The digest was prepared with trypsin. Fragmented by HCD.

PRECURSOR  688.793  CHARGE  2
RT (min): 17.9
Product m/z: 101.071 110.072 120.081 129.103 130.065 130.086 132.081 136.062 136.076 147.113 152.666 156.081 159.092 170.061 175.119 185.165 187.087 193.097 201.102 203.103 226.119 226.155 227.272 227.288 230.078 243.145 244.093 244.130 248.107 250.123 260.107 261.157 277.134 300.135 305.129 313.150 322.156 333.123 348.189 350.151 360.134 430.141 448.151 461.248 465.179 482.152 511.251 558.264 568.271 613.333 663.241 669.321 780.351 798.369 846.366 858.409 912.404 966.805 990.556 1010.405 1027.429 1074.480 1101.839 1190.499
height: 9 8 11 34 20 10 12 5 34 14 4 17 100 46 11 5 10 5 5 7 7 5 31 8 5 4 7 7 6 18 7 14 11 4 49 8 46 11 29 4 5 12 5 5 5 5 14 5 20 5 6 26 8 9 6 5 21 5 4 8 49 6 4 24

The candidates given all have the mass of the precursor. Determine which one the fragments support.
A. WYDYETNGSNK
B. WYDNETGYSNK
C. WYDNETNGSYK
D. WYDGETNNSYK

The answer is B, WYDNETGYSNK.

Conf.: confident, 99%
Assigned peaks:
129.103: y1-18
130.086: y1-17
136.076: imm(Y)
147.113: y1
159.092: imm(W)
230.078: internal DN
243.145: y2-18
244.093: internal NE
244.130: y2-17
261.157: y2
322.156: a2
348.189: y3
350.151: b2
465.179: b3
511.251: y4
568.271: y5
669.321: y6
780.351: y7-18
798.369: y7
912.404: y8
1010.405: y9-17
1027.429: y9
1190.499: y10